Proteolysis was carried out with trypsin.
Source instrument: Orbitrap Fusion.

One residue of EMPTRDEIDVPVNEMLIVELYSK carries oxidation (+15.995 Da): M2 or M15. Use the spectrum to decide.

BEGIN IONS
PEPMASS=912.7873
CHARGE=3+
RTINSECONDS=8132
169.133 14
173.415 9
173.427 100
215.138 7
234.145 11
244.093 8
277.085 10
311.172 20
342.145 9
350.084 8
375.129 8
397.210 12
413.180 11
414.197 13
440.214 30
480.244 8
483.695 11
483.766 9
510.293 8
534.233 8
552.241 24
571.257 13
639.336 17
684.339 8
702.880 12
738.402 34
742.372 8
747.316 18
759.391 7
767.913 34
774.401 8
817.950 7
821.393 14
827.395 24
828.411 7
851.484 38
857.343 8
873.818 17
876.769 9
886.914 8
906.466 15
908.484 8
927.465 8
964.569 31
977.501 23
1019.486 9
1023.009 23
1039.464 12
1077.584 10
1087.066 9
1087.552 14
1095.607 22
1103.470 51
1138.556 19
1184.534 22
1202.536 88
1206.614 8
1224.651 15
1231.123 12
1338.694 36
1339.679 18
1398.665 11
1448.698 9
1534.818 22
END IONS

site: M2 | peptide: EM(ox)PTRDEIDVPVNEMLIVELYSK. Placement on M2 fits b9 at 1103.470, b10 at 1202.536 and y11 at 1338.694; placement on M15 does not.

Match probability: 0.99
Labelled peaks: y2 (234.15); y3 (397.21); y4 (510.29); y5 (639.34); y6 (738.40); y7 (851.48); y8 (964.57); y9 (1095.61); y10 (1224.65); y11 (1338.69); y13 (1534.82); y13^2 (767.91); b2 (277.09); b9 (1103.47); b9^2 (552.24); b10 (1202.54); b12 (1398.67); y13-17^2 (759.39); b7-18 (857.34); b9-64 (1039.46); b10-18 (1184.53); b13-64 (1448.70); internal NE (244.09); internal PVN (311.17); internal PVNE (440.21); internal PVNEM (571.26); internal PVNEML (684.34)